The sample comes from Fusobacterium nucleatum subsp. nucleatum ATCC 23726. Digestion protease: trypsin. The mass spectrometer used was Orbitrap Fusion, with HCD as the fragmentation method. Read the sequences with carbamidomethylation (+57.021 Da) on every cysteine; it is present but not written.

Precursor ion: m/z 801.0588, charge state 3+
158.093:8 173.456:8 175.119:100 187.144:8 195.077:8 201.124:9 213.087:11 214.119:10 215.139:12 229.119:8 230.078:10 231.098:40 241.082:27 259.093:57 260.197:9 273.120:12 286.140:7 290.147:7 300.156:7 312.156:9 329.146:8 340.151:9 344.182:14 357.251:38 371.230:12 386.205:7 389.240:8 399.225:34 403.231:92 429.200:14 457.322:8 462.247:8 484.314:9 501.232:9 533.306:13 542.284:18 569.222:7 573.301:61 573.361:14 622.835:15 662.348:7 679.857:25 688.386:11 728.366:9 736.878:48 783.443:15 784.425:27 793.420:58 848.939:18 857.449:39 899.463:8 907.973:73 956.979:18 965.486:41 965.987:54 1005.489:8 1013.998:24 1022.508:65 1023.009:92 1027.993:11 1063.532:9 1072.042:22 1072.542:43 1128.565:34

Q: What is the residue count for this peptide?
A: Length: 21 residues.

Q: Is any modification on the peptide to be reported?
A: Modifications to report: none.

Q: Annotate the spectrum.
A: 175.12 is y1, 533.31 is y5, 662.35 is y6, 573.30 is y10²⁺, 622.84 is y11²⁺, 679.86 is y12²⁺, 736.88 is y13²⁺, 793.42 is y14²⁺, 857.45 is y15²⁺, 907.97 is y16²⁺, 965.49 is y17²⁺, 1022.51 is y18²⁺, 1072.04 is y19²⁺, 259.09 is b2, 158.09 is y1-NH3, 1128.57 is y10-NH3, 728.37 is y13-NH3²⁺, 848.94 is y15-NH3²⁺, 899.46 is y16-NH3²⁺, 956.98 is y17-NH3²⁺, 1014.00 is y18-NH3²⁺, 1063.53 is y19-NH3²⁺, 241.08 is b2-H2O, 340.15 is b3-H2O, 569.22 is b5-H2O, 231.10 is a2, 201.12 is int(EV-CO), 214.12 is int(VN), 229.12 is int(EV), 230.08 is int(ND), 329.15 is int(VND), 965.99 is y17²⁺ 13C, 1023.01 is y18²⁺ 13C, 1072.54 is y19²⁺ 13C

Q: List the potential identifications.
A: EEVNDTQLNNVPTREEIASSR
Conf.: 0.99

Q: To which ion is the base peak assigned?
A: Ion y1 is the peak at m/z 175.119: the last residue (R), charge 1+.

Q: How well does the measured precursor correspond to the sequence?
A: The calculated m/z equals 801.0578; accordingly, the error equals +1.2 ppm.

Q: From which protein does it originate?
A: Autotransporter domain-containing protein (HMPREF0397_1414, D5RDX9), residues 42 to 62.